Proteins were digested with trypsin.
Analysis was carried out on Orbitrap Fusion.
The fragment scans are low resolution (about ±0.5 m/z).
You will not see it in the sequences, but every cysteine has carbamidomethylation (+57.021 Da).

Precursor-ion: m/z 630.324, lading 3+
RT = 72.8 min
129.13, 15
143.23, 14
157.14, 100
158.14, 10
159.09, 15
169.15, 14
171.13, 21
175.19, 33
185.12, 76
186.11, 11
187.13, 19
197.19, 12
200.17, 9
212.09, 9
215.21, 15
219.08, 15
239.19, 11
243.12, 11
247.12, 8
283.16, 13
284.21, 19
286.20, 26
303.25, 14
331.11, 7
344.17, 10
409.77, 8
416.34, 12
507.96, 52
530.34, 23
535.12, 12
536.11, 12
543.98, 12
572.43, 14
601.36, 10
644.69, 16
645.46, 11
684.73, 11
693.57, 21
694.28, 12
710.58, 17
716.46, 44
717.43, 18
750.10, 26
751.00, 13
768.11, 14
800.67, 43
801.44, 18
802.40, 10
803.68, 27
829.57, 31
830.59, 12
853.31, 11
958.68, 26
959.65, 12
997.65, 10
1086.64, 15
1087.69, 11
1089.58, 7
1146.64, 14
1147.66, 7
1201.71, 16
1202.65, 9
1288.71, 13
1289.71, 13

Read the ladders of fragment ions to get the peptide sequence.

Precursor (3+) at m/z 630.324: neutral mass 1887.950 Da.

Take water plus a proton (19.018) as the start and read the y series from the C-terminus:
y1 175.19: +156.17 = R
y2 303.25: +128.06 = K/Q
y3 416.34: +113.09 = L/I
y4 530.34: +114.00 = N
y5 716.46: +186.12 = W
y6 829.57: +113.11 = L/I
y7 958.68: +129.11 = E
y8 1086.64: +127.96 = K/Q
y9 1201.71: +115.07 = D
y10 1288.71: +87.00 = S
MH+ - last y ion: 600.25 = a stretch that the mass alone does not identify

b ladder from the N-terminus, baseline proton = 1.007:
b2 185.12: +184.11 = possibly A + L/I, or P + S (order not shown)
b3 284.21: +99.09 = V

Between the cleavages of b 284.21 and y 1288.71, by the precursor mass: 317.04 = possibly M + W (order not shown)

Partial sequence: (184.11 Da)V(317.04 Da)SD(K/Q)ELWNL(K/Q)R. Leu and Ile weigh the same, so both are written L.

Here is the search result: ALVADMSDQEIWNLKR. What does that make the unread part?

- AL: calculated 184.121, observed 184.11
- ADM: calculated 317.105, observed 317.04
The peptide's calculated mass is 1887.951 Da.

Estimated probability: 99%
What each peak is: 157.14 is y1-H2O or a2, 185.12 is b2, 716.46 is y5, 175.19 is y1, 829.57 is y6, 803.68 is y13 2+, 286.20 is y2-NH3, 958.68 is y7, 530.34 is y4, 284.21 is b3, 717.43 is y5 iso1, 710.58 is y11 2+, 1201.71 is y9, 159.09 is imm W, 1086.64 is y8, 768.11 is y12 2+, 303.25 is y2, 1288.71 is y10, 1289.71 is y10 iso1, 416.34 is y3, 830.59 is y6 iso1, 959.65 is y7 iso1, 543.98 is y8 2+, 1087.69 is y8 iso1, 853.31 is y14 2+, 601.36 is b6 or y9 2+, 1202.65 is y9 iso1